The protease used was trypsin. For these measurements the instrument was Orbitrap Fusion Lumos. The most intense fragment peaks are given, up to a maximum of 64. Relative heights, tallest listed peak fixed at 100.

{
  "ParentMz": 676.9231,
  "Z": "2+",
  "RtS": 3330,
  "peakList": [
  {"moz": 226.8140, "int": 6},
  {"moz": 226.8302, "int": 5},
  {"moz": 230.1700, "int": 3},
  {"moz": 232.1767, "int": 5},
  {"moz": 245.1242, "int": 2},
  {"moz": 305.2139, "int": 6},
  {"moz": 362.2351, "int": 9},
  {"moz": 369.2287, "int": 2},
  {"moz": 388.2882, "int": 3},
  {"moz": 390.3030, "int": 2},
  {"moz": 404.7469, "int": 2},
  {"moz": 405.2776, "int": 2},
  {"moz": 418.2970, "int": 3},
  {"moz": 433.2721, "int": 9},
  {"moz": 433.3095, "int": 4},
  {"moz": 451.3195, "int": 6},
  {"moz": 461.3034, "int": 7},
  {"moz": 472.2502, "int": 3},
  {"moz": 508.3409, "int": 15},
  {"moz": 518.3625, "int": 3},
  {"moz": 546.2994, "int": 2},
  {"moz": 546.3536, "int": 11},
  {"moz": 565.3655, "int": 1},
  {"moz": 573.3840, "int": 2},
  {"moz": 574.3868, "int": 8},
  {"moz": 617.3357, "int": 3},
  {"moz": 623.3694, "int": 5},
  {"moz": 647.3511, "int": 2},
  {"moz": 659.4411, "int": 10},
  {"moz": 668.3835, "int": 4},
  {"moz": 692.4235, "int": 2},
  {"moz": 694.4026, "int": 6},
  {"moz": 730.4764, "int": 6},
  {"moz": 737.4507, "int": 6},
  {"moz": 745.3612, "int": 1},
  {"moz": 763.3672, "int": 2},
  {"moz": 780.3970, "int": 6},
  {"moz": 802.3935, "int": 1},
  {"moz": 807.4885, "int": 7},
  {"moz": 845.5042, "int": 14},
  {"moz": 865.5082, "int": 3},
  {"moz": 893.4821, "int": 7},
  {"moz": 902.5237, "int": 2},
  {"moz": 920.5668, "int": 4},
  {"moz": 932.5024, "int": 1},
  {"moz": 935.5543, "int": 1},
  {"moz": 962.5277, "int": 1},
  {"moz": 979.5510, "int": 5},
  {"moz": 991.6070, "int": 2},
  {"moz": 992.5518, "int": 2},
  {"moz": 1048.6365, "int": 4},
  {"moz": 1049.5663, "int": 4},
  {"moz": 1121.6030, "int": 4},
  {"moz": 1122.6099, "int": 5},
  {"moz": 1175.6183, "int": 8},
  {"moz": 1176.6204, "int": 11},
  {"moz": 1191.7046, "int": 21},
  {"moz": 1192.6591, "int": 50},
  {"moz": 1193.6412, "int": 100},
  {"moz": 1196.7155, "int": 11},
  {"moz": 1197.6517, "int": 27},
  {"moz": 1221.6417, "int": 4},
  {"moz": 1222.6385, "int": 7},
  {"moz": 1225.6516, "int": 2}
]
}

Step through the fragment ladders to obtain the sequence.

The precursor, m/z 676.9231 with charge state 2+, has neutral mass 1351.832 Da.

The y ions, taken from the C-terminus, build up from water plus a proton (19.018):
y1 451.3195: +432.3017 = K(+304.21)
y2 508.3409: +57.0214 = G
y3 623.3694: +115.0285 = D
y4 694.4026: +71.0332 = A
y5 807.4885: +113.0859 = L/I
y6 920.5668: +113.0783 = L/I
y7 991.6070: +71.0402 = A
The gap from the last y ion to the whole peptide (MH+) is 361.23, which corresponds to G with the terminal +304.21

b series | from N-terminus | start H+ (1.007):
b1 362.2351: +361.2278 = G with the terminal +304.21
b2 433.2721: +71.0370 = A
b3 546.3536: +113.0815 = L/I
b4 659.4411: +113.0875 = L/I
b5 730.4764: +71.0353 = A
b6 845.5042: +115.0278 = D
b7 902.5237: +57.0195 = G
Going from the last b ion to the whole peptide (MH+ minus water): 432.30 = K(+304.21)

For the matched peptide, (+304.21)-GAILADGK(+304.21), the calculated mass is 1351.832 Da. These steps cannot tell L from I.

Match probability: 99%
Identified fragments:
| m/z | ion |
|---|---|
| 305.2139 | intact tag |
| 362.2351 | b1 |
| 405.2776 | a2 |
| 433.2721 | b2 |
| 433.3095 | y1-18 |
| 451.3195 | y1 |
| 508.3409 | y2 |
| 518.3625 | a3 |
| 546.3536 | b3 |
| 623.3694 | y3 |
| 659.4411 | b4 |
| 694.4026 | y4 |
| 730.4764 | b5 |
| 807.4885 | y5 |
| 845.5042 | b6 |
| 902.5237 | b7 |
| 920.5668 | y6 |
| 991.6070 | y7 |
Looks chimeric with: (+304.21)-GVIYAGNLSR, charge 2, m/z 677.39; its peaks: b2 461.3034, y5 546.2994, b3 574.3868, y6 617.3357, b4 737.4507, y7 780.3970, b6 865.5082, y8 893.4821, b7 979.5510, y9 992.5518